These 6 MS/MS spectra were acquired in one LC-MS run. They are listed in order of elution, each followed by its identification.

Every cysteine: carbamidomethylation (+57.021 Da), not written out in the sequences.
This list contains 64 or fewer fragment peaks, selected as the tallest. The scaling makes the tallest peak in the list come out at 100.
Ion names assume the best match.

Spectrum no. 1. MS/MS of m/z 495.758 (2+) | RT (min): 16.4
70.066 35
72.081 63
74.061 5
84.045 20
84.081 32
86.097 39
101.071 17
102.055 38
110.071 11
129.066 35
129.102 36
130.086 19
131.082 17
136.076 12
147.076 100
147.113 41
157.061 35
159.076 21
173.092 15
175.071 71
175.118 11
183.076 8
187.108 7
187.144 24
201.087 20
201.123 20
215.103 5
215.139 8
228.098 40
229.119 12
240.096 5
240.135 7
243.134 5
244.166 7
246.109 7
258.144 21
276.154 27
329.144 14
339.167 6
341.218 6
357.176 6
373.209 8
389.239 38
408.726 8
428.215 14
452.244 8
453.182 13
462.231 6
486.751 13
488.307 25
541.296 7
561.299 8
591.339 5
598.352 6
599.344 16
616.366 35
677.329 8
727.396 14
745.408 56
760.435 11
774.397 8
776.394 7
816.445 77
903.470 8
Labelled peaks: y1 +K 147.11; y2 +E 276.15; y3 +L 389.24; y4 +V 488.31; y5 +Q 616.37; y6 +E 745.41; y6++ 373.21; y7 +A 816.45; y7++ 408.73; y8 +S 903.47; y8++ 452.24; b2 +SS 175.07; b3 +A 246.11; y1-H2O 129.10; y1-NH3 130.09; y2-H2O 258.14; y5-H2O 598.35; y5-NH3 599.34; y6-H2O 727.40; b2-H2O 157.06; b3-H2O 228.10; a2 147.08; parent-H2O++ 486.75; int(SA-CO) 131.08; int(SA) 159.08; int(AE-CO) 173.09; int(AE-H2O) 183.08; int(AE) 201.09; int(LE-CO) 215.14; int(LE) 243.13; int(AEQ) 329.14; int(EQV-H2O) 339.17; int(QVL) 341.22; int(EQV) 357.18; int(AEQV) 428.22; imm(V) 72.08; imm(E-H2O) 84.05; imm(K-NH3) 84.08; imm(L/I) 86.10; imm(Q) 101.07; imm(E) 102.06
Candidate peptides:
- SSAEQVLEK, firm
Elemental formula: C41H71N11O17
Cleavages seen: 8 of 8
Protein match: Laminin subunit beta-1 (NEZAVI_LOCUS4584, A0A9P0H486)
Protein positions: 1552-1560
Precursor neutral mass: 989.501 Da

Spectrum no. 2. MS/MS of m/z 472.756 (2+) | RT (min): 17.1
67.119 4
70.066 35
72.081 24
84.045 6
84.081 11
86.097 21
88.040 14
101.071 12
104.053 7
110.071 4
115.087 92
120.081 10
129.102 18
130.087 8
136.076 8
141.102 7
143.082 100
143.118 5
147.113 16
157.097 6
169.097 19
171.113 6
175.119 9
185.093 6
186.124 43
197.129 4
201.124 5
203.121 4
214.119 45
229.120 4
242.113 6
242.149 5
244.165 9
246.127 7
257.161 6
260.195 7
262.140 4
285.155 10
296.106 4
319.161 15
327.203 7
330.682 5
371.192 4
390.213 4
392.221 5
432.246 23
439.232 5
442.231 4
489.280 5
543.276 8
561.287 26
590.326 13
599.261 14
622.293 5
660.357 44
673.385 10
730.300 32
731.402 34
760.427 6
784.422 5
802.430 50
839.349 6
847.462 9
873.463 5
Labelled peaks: y1 +K 147.11; y2 +D 262.14; y3 +G 319.16; y4 +L 432.25; y5 +E 561.29; y6 +V 660.36; y6++ 330.68; y8 +AA 802.43; y9 +A 873.46; b2 +AA 143.08; b3 +A 214.12; b4 +A 285.16; y1-H2O 129.10; y1-NH3 130.09; y5-H2O 543.28; y8-H2O 784.42; a2 115.09; a3 186.12; a4 257.16; int(AV-CO) 143.12; int(AV) 171.11; int(VE-CO) 201.12; int(VE) 229.12; int(AAV) 242.15; int(AAVE) 371.19; imm(V) 72.08; imm(E-H2O) 84.05; imm(K-NH3) 84.08; imm(L/I) 86.10; imm(D) 88.04
Candidate peptides:
- AAAAVELGDK, firm
Elemental formula: C40H69N11O15
Cleavages seen: 9 of 9
Protein match: Laminin EGF-like domain-containing protein (NEZAVI_LOCUS1048, A0A9P0GXG3)
Protein positions: 615-624
Precursor neutral mass: 943.497 Da

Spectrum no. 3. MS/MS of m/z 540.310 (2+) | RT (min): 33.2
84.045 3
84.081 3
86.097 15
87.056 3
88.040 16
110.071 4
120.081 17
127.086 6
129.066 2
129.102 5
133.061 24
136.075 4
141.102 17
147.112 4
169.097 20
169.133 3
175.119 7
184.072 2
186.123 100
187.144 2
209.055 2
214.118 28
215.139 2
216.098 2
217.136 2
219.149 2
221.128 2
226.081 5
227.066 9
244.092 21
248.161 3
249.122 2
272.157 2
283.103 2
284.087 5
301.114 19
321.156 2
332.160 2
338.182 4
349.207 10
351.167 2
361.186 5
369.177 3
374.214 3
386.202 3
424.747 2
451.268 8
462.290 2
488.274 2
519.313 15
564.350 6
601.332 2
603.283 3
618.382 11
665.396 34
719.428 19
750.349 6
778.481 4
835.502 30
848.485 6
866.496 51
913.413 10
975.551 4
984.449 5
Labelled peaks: y1 +K 147.11; y2 +T 248.16; y3 +T 349.21; y4 +L 462.29; y5 +G 519.31; y6 +V 618.38; y7 +T 719.43; y8 +F 866.50; b2 +NV 214.12; b3 +F 361.19; y1-H2O 129.10; y8-H2O 848.49; y8-H2O++ 424.75; a1 87.06; a2 186.12; int(LT-CO) 187.14; int(LT) 215.14; int(FT-CO) 221.13; int(FT) 249.12; imm(K-NH3) 84.08; imm(L/I) 86.10; imm(F) 120.08
Candidate peptides:
- NVFTVGLTTK, firm
Elemental formula: C49H82N12O15
Cleavages seen: 8 of 9
Protein match: Dolichyl-diphosphooligosaccharide--protein glycosyltransferase subunit 2 (NEZAVI_LOCUS12781, A0A9P0HLS2)
Protein positions: 42-51
Precursor neutral mass: 1078.605 Da

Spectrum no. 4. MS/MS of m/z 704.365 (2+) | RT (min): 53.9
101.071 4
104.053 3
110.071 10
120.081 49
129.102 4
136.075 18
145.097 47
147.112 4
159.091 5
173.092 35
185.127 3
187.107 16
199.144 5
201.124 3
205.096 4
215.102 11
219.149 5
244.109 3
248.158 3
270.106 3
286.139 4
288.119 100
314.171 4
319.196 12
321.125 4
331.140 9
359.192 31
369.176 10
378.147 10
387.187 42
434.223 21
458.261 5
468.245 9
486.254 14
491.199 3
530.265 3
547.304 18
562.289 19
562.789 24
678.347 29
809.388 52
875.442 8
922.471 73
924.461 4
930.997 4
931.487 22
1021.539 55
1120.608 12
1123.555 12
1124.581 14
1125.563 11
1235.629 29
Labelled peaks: y1 +K 147.11; y2 +T 248.16; y3 +A 319.20; y4 +D 434.22; y5 +L 547.30; y6 +M 678.35; y7 +M 809.39; y8 +L 922.47; y9 +V 1021.54; y10 +V 1120.61; y11 +D 1235.63; b2 +TA 173.09; b3 +D 288.12; b4 +V 387.19; b5 +V 486.25; y1-H2O 129.10; b3-H2O 270.11; b4-H2O 369.18; b5-H2O 468.25; a2 145.10; a4 359.19; a5 458.26; int(DV-CO) 187.11; int(VV) 199.14; int(DV) 215.10; int(ADV) 286.14; int(DVV) 314.17; int(MMLD) 491.20; imm(M) 104.05
Candidate peptides:
- TADVVLMMLDATK, firm
Elemental formula: C60H106N14O20S2
Cleavages seen: 11 of 12
Protein match: Developmentally-regulated GTP-binding protein 2 (NEZAVI_LOCUS394, A0A9P0H0Q9)
Protein positions: 138-150
Precursor neutral mass: 1406.715 Da

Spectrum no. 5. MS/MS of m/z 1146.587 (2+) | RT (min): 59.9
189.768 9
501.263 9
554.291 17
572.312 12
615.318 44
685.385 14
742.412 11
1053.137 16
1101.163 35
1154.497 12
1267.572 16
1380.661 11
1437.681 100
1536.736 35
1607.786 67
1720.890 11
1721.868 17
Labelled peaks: y6 615.32; y10 1154.50; y11 +L 1267.57; y12 +L 1380.66; y13 +G 1437.68; y14 +V 1536.74; y15 +A 1607.79; y16 +I 1720.89; b6 501.26; b7 +A 572.31; b8 +I 685.39; b7-H2O 554.29
Candidate peptides:
- STGAALAIAVGLLECSYPNTGAR, good
Elemental formula: C98H162N28O33S
Cleavages seen: 9 of 22
Protein match: Protein transport protein SEC23 (NEZAVI_LOCUS3191, A0A9P0E633)
Protein positions: 268-290
Precursor neutral mass: 2291.159 Da

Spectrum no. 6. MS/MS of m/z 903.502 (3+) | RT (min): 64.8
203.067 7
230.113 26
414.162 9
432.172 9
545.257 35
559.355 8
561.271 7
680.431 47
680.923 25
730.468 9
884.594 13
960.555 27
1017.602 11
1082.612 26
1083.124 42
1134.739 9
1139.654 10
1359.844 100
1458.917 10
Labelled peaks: y5 559.36; y8 +LVL 884.59; y10 +HL 1134.74; y12 +PQ 1359.84; y12++ 680.43; y13 +V 1458.92; y17++ 960.56; y19++ +ML 1082.61; b2 +SD 203.07; b4 +TQ 432.17; b5 +L 545.26; b4-H2O 414.16; int(TQ) 230.11
Candidate peptides:
- SDTQLMLNPSYVPQHLLVLATVLR, good
Elemental formula: C122H202N32O35S
Cleavages seen: 9 of 23
Protein match: Uncharacterized protein (NEZAVI_LOCUS5297, A0A9P0H4W3)
Protein positions: 598-621
Precursor neutral mass: 2707.484 Da

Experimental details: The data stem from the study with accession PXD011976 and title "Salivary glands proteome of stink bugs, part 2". organism=Nezara viridula. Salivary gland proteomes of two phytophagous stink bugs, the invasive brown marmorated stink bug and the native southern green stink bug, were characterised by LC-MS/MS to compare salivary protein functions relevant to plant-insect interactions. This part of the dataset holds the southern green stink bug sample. The sample: material: salivary glands; sex and stage: mature female; extract: soluble protein extract, trypsin digest. The proteins were cleaved with trypsin. These spectra were measured on Q Exactive Plus.